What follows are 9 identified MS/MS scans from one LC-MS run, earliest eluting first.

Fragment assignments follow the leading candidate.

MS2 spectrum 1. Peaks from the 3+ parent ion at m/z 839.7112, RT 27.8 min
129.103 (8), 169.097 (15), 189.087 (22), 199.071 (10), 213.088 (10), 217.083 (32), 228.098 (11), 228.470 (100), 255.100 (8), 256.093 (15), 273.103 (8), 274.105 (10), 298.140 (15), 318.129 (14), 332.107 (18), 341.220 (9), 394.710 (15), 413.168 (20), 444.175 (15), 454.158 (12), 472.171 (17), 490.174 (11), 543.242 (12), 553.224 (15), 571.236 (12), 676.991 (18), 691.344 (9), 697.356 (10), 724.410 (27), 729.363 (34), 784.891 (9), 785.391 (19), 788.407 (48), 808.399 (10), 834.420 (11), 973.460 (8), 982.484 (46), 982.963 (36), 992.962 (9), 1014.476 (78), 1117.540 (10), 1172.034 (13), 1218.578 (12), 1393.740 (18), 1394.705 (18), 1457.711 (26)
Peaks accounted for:
- y1-H2O, 129.103
- a2, 189.087
- b2-H2O, 199.071
- b2, 217.083
- DGT-H2O internal, 256.093
- DGT internal, 274.105
- PAE internal, 298.140
- b3, 332.107
- y7++, 394.710
- PAED internal, 413.168
- b5-H2O, 472.171
- b5, 490.174
- PAEDGT internal, 571.236
- y6, 691.344
- y7-CH4SO, 724.410
- y15++, 729.363
- y7, 788.407
- y17++, 808.399
- y21++, 1014.476
- y11, 1117.540
- y12, 1218.578
- y15, 1457.711
Peptide call: SEDGTPAEDGTPAATGGSQPPSM(ox)GRK (0.90)

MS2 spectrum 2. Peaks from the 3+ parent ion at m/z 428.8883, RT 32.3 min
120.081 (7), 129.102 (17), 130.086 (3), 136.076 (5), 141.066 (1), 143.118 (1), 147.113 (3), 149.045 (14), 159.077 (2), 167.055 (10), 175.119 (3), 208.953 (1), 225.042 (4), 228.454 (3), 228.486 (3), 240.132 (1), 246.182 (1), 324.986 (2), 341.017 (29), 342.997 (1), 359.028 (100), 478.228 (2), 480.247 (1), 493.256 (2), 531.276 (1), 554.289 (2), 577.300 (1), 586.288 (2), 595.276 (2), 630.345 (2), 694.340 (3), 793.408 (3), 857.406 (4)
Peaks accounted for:
- y1-H2O, 129.102
- y1-NH3, 130.086
- Imm-Y, 136.076
- a2, 143.118
- y1, 147.113
- y2, 246.182
- y4, 480.247
- y8++, 493.256
- y5-CH4SO, 531.276
- y10-CH4SO++, 554.289
- y10++, 586.288
- y5, 595.276
- y6-CH4SO, 630.345
- y6, 694.340
- y7-CH4SO, 793.408
- y7, 857.406
Peptide call: IGEKYVDM(ox)SVK (0.90)

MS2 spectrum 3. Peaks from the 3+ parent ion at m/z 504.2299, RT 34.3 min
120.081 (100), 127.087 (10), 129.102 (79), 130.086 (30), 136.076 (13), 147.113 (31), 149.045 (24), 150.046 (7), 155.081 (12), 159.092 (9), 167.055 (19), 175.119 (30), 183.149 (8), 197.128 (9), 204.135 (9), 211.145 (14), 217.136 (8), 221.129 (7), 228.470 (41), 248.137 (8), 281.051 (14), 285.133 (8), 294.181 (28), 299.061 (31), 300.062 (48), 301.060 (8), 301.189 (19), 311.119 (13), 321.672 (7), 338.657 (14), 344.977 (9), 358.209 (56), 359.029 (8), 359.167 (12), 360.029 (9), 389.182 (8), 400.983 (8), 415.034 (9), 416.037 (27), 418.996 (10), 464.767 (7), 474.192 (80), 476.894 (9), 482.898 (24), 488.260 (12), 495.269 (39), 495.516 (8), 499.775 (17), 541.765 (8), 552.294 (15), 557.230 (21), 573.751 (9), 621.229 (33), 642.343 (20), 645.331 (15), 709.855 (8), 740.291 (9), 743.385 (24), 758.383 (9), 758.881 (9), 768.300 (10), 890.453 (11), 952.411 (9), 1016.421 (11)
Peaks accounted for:
- Imm-F, 120.081
- GP-CO internal, 127.087
- y1-H2O, 129.102
- y1-NH3, 130.086
- y1, 147.113
- GP internal, 155.081
- y2, 204.135
- y5++, 248.137
- FH internal, 285.133
- y3, 301.189
- b5++, 311.119
- y6++, 321.672
- y4, 358.209
- b3, 359.167
- b4, 474.192
- precursor-CH4SO+++, 482.898
- y5, 495.269
- b5-CH4SO, 557.230
- b5, 621.229
- y6, 642.343
- y7, 743.385
- b6, 768.300
- y8, 890.453
- b8-CH4SO, 952.411
- b8, 1016.421
Peptide call: RSDDM(ox)FTFHGPGK (0.99)

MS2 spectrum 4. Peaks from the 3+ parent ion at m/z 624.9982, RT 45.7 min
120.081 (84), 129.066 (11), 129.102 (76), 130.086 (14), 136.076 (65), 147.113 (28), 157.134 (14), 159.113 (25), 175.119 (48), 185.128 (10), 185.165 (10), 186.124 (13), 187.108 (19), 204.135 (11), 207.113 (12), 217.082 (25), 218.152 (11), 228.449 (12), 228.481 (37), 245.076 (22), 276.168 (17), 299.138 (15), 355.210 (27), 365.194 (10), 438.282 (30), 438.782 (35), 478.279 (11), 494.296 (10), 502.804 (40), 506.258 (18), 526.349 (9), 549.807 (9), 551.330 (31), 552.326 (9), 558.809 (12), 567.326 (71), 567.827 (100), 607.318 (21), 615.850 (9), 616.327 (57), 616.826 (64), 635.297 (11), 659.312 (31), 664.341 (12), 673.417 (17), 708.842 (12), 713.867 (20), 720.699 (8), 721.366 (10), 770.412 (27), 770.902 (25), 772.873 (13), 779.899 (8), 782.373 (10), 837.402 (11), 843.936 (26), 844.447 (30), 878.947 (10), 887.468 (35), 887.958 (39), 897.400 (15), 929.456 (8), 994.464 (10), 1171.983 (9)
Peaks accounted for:
- Imm-F, 120.081
- y1-H2O, 129.102
- y1-NH3, 130.086
- y1, 147.113
- a2, 159.113
- b2, 187.108
- y2, 218.152
- y5++, 276.168
- y3, 355.210
- y5, 551.330
- y13++, 713.867
- y14++, 770.412
- y8-NH3, 837.402
- y15++, 843.936
- y16-NH3++, 878.947
- y16++, 887.468
Peptide call: VSFLTRDLSSSEPVHAK (0.99)

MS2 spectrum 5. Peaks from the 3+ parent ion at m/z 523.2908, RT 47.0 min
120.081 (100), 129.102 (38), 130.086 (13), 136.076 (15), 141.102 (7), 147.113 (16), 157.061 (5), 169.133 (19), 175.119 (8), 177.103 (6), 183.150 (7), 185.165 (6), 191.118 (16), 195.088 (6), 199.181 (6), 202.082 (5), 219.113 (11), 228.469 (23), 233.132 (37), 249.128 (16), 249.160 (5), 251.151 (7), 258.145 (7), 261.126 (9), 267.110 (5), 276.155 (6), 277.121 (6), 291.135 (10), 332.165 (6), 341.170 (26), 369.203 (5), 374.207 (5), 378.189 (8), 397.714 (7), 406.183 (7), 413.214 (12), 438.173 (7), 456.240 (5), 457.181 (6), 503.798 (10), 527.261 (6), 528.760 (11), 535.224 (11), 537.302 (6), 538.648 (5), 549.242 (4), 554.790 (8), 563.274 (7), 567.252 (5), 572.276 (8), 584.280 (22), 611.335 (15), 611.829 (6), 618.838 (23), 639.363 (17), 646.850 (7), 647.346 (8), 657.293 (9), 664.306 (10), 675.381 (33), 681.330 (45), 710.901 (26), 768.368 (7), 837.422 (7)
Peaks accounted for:
- Imm-F, 120.081
- y1-H2O, 129.102
- y1-NH3, 130.086
- Imm-Y, 136.076
- y1, 147.113
- a2, 191.118
- b2, 219.113
- y9++, 537.302
- y10++, 618.838
- y11++, 675.381
- y12++, 710.901
Peptide call: FAIYETVRDRVAK (0.90)

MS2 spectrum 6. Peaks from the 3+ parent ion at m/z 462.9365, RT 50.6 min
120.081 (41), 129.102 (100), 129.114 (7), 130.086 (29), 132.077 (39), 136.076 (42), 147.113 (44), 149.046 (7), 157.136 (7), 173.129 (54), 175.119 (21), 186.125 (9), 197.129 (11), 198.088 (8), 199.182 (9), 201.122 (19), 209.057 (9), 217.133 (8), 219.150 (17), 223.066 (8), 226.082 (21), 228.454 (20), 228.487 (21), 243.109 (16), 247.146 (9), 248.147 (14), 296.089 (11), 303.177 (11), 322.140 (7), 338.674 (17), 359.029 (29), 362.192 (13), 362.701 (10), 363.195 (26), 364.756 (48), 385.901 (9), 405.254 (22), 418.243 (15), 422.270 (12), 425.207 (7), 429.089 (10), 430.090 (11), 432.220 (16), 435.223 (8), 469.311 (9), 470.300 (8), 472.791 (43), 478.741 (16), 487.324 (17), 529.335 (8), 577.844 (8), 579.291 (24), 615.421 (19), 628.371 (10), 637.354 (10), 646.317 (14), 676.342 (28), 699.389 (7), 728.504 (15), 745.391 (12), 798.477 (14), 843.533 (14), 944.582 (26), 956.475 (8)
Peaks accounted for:
- y1-H2O, 129.102
- y1-NH3, 130.086
- y1, 147.113
- b2-NH3, 226.082
- b2, 243.109
- y6++, 364.756
- y7++, 422.270
- y4-H2O, 469.311
- y4-NH3, 470.300
- y8++, 472.791
- y4, 487.324
- y9++, 529.335
- y5, 615.421
- y11-NH3++, 628.371
- y6, 728.504
- y7, 843.533
- y8, 944.582
Peptide call: NQSITDLKQLVK (0.99)
Probably co-isolated: MRHVISYSLSPFEQR, charge 4, m/z 463.24; its peaks: y1 175.119, y2 303.177, b3 425.207, y3 432.220, y4 579.291, y5 676.342

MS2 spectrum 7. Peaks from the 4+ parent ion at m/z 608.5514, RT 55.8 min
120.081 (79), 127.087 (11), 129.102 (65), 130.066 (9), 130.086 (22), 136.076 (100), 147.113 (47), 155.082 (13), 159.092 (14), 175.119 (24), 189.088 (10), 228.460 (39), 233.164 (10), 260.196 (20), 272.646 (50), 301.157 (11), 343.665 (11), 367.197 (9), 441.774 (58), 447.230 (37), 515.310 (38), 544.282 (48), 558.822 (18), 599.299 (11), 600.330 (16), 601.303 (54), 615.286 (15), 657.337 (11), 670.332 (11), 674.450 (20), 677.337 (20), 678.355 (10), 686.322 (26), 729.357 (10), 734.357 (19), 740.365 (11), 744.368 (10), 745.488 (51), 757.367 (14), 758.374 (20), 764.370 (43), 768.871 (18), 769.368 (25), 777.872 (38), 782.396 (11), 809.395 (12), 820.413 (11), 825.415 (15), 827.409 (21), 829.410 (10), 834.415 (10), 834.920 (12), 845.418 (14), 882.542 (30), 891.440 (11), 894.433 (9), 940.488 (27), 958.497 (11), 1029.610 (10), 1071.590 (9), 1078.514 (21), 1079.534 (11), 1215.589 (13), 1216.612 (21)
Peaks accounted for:
- Imm-F, 120.081
- GP-CO internal, 127.087
- Imm-Y, 136.076
- GP internal, 155.082
- y1, 175.119
- y5++, 272.646
- y6++, 301.157
- b6++, 343.665
- y4, 447.230
- y5, 544.282
- y11-H2O++, 599.299
- y6, 601.303
- b5, 615.286
- b12++, 677.337
- b6, 686.322
- b13++, 734.357
- b7, 757.367
- y7, 764.370
- b14-H2O++, 768.871
- b14-NH3++, 769.368
- b14++, 777.872
- b15-H2O++, 825.415
- y15-NH3++, 829.410
- b15++, 834.415
- b15++ M+1, 834.920
- y10, 1078.514
- y11, 1215.589
- b11, 1216.612
Peptide call: DSRQQAAQAFIHNSLYGPGTNR (0.99)

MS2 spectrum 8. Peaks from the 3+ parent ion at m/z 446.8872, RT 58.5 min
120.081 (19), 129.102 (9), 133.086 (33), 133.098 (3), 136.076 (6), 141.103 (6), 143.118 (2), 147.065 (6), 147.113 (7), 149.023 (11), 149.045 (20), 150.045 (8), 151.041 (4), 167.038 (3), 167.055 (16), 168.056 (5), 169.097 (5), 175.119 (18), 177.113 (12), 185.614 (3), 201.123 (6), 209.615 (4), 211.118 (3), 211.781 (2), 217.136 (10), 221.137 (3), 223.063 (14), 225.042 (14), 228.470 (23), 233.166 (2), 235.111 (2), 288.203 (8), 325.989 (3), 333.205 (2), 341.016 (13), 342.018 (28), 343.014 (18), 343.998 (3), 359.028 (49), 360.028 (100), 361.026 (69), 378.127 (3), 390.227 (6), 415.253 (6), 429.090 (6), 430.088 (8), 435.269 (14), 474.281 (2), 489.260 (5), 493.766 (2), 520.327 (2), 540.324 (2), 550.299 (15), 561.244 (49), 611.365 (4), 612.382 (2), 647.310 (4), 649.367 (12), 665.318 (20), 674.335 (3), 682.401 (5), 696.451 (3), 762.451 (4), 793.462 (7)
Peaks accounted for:
- Imm-F, 120.081
- y1, 175.119
- b2-NH3, 211.118
- y2, 288.203
- DDF internal, 378.127
- y3, 435.269
- y4, 550.299
- b5, 561.244
- y5-H2O, 647.310
- y5, 665.318
- b6, 674.335
Peptide call: ARSMDIDDFIR (0.99)

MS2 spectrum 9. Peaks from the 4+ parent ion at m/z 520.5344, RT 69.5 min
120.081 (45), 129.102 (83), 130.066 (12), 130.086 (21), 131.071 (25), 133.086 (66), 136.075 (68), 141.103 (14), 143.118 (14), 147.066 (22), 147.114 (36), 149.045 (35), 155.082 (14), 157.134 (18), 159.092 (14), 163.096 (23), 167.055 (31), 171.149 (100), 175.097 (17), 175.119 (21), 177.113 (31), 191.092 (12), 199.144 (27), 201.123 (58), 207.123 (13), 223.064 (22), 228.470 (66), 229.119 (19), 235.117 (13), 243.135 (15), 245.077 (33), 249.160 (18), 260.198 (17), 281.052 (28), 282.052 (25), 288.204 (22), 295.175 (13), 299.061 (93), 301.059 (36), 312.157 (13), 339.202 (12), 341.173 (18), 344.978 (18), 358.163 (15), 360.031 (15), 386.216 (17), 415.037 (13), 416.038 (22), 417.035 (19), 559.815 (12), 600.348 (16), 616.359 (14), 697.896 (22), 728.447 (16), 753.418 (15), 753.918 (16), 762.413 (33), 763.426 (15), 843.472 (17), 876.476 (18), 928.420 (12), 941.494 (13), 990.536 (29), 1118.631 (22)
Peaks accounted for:
- Imm-F, 120.081
- y1-H2O, 129.102
- y1-NH3, 130.086
- Imm-Y, 136.075
- y1, 147.114
- Imm-W, 159.092
- a2, 171.149
- b2, 199.144
- y2, 260.198
- EDI internal, 358.163
- y9++, 559.815
- y5, 600.348
- y10++, 616.359
- y11++, 697.896
- y6, 728.447
- y12-H2O++, 753.418
- y12-NH3++, 753.918
- y12++, 762.413
- y7, 843.472
- y14++, 876.476
- y8, 990.536
- y9, 1118.631
Peptide call: VVEDIEYLKFDKGPWLK (0.99)

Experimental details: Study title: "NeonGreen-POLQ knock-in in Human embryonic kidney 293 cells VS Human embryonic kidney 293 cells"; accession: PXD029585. The analysed material came from Homo sapiens. Proteolytic enzyme: trypsin. The instrument was Orbitrap Exploris 480, and the fragmentation method was HCD.